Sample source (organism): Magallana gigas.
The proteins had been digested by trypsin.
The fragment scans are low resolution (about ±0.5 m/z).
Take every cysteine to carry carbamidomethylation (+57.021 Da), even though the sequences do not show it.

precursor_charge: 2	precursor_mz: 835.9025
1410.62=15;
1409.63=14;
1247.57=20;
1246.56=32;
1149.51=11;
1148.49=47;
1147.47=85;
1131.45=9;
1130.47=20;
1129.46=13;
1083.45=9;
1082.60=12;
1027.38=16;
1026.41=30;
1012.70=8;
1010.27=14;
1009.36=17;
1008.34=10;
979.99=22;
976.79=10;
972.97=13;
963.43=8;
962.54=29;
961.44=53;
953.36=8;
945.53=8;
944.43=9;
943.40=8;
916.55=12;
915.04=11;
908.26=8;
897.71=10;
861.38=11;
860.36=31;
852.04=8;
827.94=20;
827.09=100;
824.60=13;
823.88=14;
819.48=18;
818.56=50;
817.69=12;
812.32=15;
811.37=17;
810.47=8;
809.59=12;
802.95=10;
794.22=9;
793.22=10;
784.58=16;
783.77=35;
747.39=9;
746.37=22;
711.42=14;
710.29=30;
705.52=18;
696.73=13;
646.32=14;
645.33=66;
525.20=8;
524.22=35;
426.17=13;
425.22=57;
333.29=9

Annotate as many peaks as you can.
- precursor-H2O++, 827.09
- y9, 1147.47
- y5, 645.33
- b3, 425.22
- y8, 961.44
- y9 13C, 1148.49
- b4, 524.22
- y10, 1246.56
- y7, 860.36
- b8, 1026.41
- b5, 710.29
- y8 13C, 962.54
- y6, 746.37
- y9-NH3, 1130.47
- y10 13C, 1247.57
- y11++, 705.52
- b8-NH3, 1009.36
- b6, 811.37
- b8 13C, 1027.38
- b8-NH3 13C, 1010.27
- y5 13C, 646.32
- b5 13C, 711.42
- y11, 1409.63
- b3 13C, 426.17
- y9-H2O, 1129.46
- y7 13C, 861.38
- b8-H2O, 1008.34
- y8-NH3, 944.43
- y2, 333.29
- y6 13C, 747.39
- y9-NH3 13C, 1131.45
- b4 13C, 525.20
- y8-H2O, 943.40
- b7-NH3, 908.26

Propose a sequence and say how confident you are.
NFYVWTNTPTNWK
Chance of being right: 99%
Other possibilities: none in contention

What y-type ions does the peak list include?
y2, y5, y6, y7, y8, y9, y10 and y11.

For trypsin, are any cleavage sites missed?
No.

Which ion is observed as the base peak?
The m/z 827.09 peak is precursor-H2O++, meaning the whole peptide after loss of water.